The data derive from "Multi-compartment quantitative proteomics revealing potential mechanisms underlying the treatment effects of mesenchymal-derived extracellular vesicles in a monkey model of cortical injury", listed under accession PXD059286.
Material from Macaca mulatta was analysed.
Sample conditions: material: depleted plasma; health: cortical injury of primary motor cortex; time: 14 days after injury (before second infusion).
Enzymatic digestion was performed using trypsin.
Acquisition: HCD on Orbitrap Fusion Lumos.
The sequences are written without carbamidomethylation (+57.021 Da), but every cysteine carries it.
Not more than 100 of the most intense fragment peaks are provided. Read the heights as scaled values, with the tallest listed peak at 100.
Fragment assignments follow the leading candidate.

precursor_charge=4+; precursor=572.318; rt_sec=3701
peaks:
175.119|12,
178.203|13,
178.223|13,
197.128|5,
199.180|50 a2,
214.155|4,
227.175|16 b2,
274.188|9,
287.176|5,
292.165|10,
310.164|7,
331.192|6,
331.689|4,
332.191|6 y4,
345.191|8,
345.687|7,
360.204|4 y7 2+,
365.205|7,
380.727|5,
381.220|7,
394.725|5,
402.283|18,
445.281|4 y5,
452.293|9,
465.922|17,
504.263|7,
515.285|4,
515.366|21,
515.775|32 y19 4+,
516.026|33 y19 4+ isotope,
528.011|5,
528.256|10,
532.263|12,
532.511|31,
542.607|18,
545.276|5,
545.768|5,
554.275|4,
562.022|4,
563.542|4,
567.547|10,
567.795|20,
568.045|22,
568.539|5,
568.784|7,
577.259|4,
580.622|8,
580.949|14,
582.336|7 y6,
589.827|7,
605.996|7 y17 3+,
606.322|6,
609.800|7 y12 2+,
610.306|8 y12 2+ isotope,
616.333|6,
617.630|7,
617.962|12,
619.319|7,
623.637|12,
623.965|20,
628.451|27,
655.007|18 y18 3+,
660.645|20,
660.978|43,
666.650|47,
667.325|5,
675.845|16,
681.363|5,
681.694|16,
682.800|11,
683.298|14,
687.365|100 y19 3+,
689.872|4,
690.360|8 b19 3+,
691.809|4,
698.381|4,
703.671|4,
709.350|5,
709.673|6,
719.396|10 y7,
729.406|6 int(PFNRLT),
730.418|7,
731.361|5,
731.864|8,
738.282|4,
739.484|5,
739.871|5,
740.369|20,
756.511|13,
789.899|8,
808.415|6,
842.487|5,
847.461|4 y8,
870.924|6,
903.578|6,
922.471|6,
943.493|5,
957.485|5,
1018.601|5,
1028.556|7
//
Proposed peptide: IIPFNRLTIGEGQQHHLGGAK (high)
PTMs: none
Formula: C102H164N32O28
Share of listed intensity explained: 28%
Cleavages seen: 10 of 20
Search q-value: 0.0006
Measured neutral mass: 2285.243 Da